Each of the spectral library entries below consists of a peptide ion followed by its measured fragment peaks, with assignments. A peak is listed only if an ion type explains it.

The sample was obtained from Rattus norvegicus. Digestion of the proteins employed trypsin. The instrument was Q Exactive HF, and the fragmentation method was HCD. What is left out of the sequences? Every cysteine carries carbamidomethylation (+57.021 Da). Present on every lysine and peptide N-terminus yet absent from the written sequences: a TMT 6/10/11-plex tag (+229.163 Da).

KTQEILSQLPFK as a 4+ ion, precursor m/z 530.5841
(101.072 111) <imm Q>
(102.056 33) <imm E>
(120.081 65) <imm F>
(183.114 43) <internal-LS-H2O>
(201.125 12) <internal-LS>
(216.099 60) <internal-SQ>
(217.134 99) <internal-PF-CO>
(230.171 103) <cleaved tag>
(245.130 31) <internal-PF>
(310.703 340) <y3^2+>
(367.245 18) <y4^2+>
(376.276 439) <y1>
(408.773 44) <b3^2+>
(473.294 379) <b4^2+>
(523.345 423) <y2>
(586.377 381) <b6^2+>
(602.392 12) <y3-H2O>
(620.398 1000) <y3>
(620.888 265) <b7-H2O^2+>
(629.894 254) <b7^2+>
(684.917 239) <b8-H2O^2+>
(693.923 320) <b8^2+>
(733.489 31) <y4>
(750.463 34) <b9^2+>
(945.582 16) <b4>
(1058.661 19) <b5>
Probability correct: 0.99

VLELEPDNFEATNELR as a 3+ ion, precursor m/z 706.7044
(102.055 257) <imm E>
(120.081 429) <imm F>
(175.119 209) <y1>
(185.092 86) <internal-PD-CO>
(213.087 295) <internal-PD>
(230.170 240) <cleaved tag>
(243.134 37) <internal-LE>
(249.124 40) <internal-FE-CO>
(277.119 42) <internal-FE>
(288.203 180) <y2>
(301.244 47) <a1>
(327.130 302) <internal-PDN>
(329.239 175) <b1>
(417.247 37) <y3>
(442.323 160) <b2>
(474.200 50) <internal-PDNF>
(531.289 94) <y4>
(543.372 62) <a3>
(571.366 659) <b3>
(632.337 244) <y5>
(644.792 53) <y11-NH3^2+>
(653.308 51) <y11^2+>
(684.452 488) <b4>
(703.375 524) <y6>
(785.503 123) <a5>
(813.493 1000) <b5>
(832.417 476) <y7>
(979.485 156) <y8>
(1025.579 89) <b7>
(1076.502 35) <y9-NH3>
(1093.534 134) <y9>
(1122.594 44) <b8-NH3>
(1139.616 82) <b8>
(1208.560 87) <y10>
(1305.609 124) <y11>
Probability correct: 0.99

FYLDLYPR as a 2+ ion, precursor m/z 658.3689
(112.087 75) <imm R-NH3>
(120.081 50) <imm F>
(136.076 269) <imm Y>
(157.109 26) <y1-H2O>
(158.093 61) <y1-NH3>
(175.119 191) <y1>
(230.171 407) <cleaved tag>
(255.145 459) <y2-NH3>
(272.172 203) <y2>
(277.154 20) <internal-YL>
(349.245 93) <a1>
(377.238 202) <b1>
(418.207 46) <y3-NH3>
(435.237 43) <y3>
(512.308 39) <a2>
(540.305 123) <b2>
(548.320 1000) <y4>
(625.395 21) <a3>
(649.362 25) <p-H2O^2+>
(653.386 75) <b3>
(663.347 44) <y5>
(768.414 903) <b4>
(776.427 54) <y6>
(881.499 281) <b5>
(939.489 134) <y7>
(1016.561 56) <a6>
(1044.557 124) <b6>
Probability correct: 0.99

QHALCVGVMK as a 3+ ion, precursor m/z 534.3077
(104.054 41) <imm M>
(110.072 213) <imm H>
(133.043 461) <imm C(cam)>
(157.097 42) <internal-VG>
(157.134 231) <internal-AL-CO>
(185.128 190) <internal-AL>
(230.171 633) <cleaved tag>
(232.112 130) <internal-CV-CO>
(248.148 541) <b2^2+>
(260.106 63) <internal-CV>
(283.666 887) <b3^2+>
(317.128 76) <internal-CVG>
(340.209 413) <b4^2+>
(358.229 130) <b1>
(376.276 956) <y1>
(420.226 485) <b5^2+>
(469.760 63) <b6^2+>
(495.288 388) <b2>
(498.270 150) <b7^2+>
(507.318 849) <y2>
(538.332 69) <a3>
(566.326 461) <b3>
(606.390 204) <y3>
(651.413 52) <a4>
(663.408 1000) <y4>
(679.410 372) <b4>
(762.477 293) <y5>
(922.502 163) <y6>
(995.534 59) <b7>
Probability correct: 0.99

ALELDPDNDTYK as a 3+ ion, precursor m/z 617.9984
(136.076 86) <imm Y>
(185.092 67) <internal-DP-CO>
(202.082 14) <internal-DN-CO>
(213.087 236) <internal-DP>
(229.119 33) <internal-LD>
(230.077 53) <internal-DN>
(230.170 122) <cleaved tag>
(301.207 68) <b1>
(327.131 92) <internal-PDN>
(328.113 18) <internal-DPD>
(376.276 497) <y1>
(414.293 97) <b2>
(442.158 164) <internal-DPDN>
(515.339 20) <a3>
(532.268 25) <y7-H2O^2+>
(532.761 22) <y7-NH3^2+>
(539.340 478) <y2>
(541.268 23) <y7^2+>
(543.335 338) <b3>
(640.388 254) <y3>
(656.421 170) <b4>
(737.404 45) <y4-H2O>
(753.429 40) <b5-H2O>
(755.414 115) <y4>
(771.446 1000) <b5>
(852.429 26) <y5-NH3>
(869.452 100) <y5>
(967.459 34) <y6-NH3>
(983.522 111) <b7>
(1081.535 17) <y7>
Probability correct: 0.99

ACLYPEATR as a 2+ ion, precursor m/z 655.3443
(112.087 73) <imm R-NH3>
(136.076 111) <imm Y>
(158.093 99) <y1-NH3>
(175.119 534) <y1>
(230.170 1000) <cleaved tag>
(259.141 71) <y2-NH3>
(273.212 118) <a1>
(301.208 134) <b1>
(330.178 60) <y3-NH3>
(347.204 266) <y3>
(461.238 131) <b2>
(546.327 74) <a3>
(556.272 91) <y5-NH3>
(573.297 131) <y5>
(574.320 255) <b3>
(709.388 66) <a4>
(736.366 110) <y6>
(737.385 426) <b4>
(849.439 53) <y7>
(963.482 147) <b6>
(1009.481 133) <y8>
(1034.526 53) <b7>
(1135.571 80) <b8>
Probability correct: 0.99